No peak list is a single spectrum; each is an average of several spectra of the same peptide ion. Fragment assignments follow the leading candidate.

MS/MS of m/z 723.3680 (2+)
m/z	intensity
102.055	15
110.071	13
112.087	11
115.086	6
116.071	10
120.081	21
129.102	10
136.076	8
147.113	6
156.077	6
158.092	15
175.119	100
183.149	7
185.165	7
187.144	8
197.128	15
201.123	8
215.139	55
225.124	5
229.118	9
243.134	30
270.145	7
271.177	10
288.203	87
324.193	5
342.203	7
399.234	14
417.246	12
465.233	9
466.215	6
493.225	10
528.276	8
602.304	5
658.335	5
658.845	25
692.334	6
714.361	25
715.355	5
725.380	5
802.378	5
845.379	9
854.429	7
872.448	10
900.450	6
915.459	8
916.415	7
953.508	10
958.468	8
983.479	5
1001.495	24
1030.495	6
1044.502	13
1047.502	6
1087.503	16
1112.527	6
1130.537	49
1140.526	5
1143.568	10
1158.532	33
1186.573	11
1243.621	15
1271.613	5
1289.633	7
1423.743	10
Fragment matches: 175.119 is y1; 288.203 is y2; 417.246 is y3; 953.508 is y7; 602.304 is y9^2+; 658.845 is y10^2+; 243.134 is b2; 342.203 is b3; 493.225 is b4; 900.450 is b7; 1158.532 is b9; 1271.613 is b10; 158.092 is y1-NH3; 271.177 is y2-NH3; 399.234 is y3-H2O; 528.276 is y4-H2O; 1087.503 is y8-NH3; 1186.573 is y9-NH3; 225.124 is b2-H2O; 324.193 is b3-H2O; 1140.526 is b9-H2O; 102.055 is a1; 215.139 is a2; 465.233 is a4; 872.448 is a7; 1130.537 is a9; 1243.621 is a10; 714.361 is precursor-H2O^2+; 112.087 is imm. R-NH3; 120.081 is imm. F
Peptide call: ELVELFFEEIR with a sodium ion in place of a proton (+21.982 Da); the site is not settled
Assignment confidence: confident, 99%
Source protein: Integration host factor subunit alpha (ihfA, P0A6X7)
Protein positions: 25-35
Organism: Escherichia coli

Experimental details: The sample material stems from Escherichia coli. The experiment used HCD for fragmentation.